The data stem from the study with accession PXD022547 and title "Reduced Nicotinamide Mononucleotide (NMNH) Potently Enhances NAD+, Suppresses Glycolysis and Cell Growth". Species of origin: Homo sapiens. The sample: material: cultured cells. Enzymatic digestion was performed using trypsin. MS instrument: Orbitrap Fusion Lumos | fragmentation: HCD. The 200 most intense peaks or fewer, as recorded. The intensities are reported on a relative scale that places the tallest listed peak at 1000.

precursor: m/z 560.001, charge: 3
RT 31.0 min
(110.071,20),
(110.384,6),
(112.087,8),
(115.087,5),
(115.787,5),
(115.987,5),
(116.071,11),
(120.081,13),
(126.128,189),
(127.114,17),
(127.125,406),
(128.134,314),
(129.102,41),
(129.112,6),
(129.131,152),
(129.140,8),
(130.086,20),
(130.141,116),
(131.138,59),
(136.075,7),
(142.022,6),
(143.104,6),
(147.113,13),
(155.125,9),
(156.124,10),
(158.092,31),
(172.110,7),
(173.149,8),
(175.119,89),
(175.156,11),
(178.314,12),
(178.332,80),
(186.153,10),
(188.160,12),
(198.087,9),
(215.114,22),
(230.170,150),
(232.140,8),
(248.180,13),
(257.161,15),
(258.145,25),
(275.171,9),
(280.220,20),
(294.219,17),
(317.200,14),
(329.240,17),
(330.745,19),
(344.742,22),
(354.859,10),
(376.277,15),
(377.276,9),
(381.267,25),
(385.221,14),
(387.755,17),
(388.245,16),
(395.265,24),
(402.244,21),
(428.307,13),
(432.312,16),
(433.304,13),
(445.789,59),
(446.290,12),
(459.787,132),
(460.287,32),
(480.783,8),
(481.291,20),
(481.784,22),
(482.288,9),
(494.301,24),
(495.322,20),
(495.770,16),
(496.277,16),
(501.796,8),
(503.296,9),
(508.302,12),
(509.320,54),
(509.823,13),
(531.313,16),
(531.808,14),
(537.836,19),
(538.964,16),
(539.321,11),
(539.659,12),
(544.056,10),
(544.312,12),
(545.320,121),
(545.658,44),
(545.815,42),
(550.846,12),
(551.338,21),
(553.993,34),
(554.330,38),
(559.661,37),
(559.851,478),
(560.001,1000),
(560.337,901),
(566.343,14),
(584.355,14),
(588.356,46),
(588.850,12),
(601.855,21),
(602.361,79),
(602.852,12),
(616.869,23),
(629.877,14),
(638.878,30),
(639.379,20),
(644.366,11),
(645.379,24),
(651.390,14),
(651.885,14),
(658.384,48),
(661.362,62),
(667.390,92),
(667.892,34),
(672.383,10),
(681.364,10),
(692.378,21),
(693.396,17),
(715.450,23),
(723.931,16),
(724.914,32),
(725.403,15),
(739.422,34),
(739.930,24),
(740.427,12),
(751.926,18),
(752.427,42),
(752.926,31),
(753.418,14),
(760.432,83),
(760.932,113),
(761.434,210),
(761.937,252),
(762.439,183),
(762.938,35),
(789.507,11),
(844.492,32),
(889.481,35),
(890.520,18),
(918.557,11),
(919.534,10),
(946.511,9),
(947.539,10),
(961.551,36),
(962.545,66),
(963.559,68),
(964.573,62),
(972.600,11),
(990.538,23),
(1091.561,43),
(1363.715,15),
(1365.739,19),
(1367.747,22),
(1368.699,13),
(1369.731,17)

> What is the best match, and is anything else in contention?
[TMT6plex]-K[TMT6plex]TTEVTGTGLGR
Probability correct: 0.99
Next best: none

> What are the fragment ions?
mz,ion
175.119,y1
232.140,y2
402.244,y4
503.296,y5
661.362,y7
760.432,y8
889.481,y9
495.770,y10++
1091.561,y11
294.219,b1++
344.742,b2++
395.265,b3++
918.557,b4
459.787,b4++
509.320,b5++
588.356,b7++
638.878,b8++
667.390,b9++
723.931,b10++
158.092,y1-NH3
215.114,y2-NH3
385.221,y4-NH3
550.846,b6-H2O++
551.338,b6-NH3++
629.877,b8-H2O++
658.384,b9-H2O++
553.993,p-H2O+++
554.330,p-NH3+++
560.001,p+++
258.145,int. VTG
112.087,imm R-NH3
129.112,imm R
230.170,cleaved tag
126.128,reporter ion
127.125,reporter ion
128.134,reporter ion
129.131,reporter ion
129.140,reporter ion
130.141,reporter ion
131.138,reporter ion
460.287,b4++ iso1
509.823,b5++ iso1
560.337,p+++ iso1
639.379,b8++ iso1
667.892,b9++ iso1

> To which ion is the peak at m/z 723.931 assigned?
The annotation at m/z 723.931 is b10++, which stands for the first 10 residues (KTTEVTGTGL), charge 2+.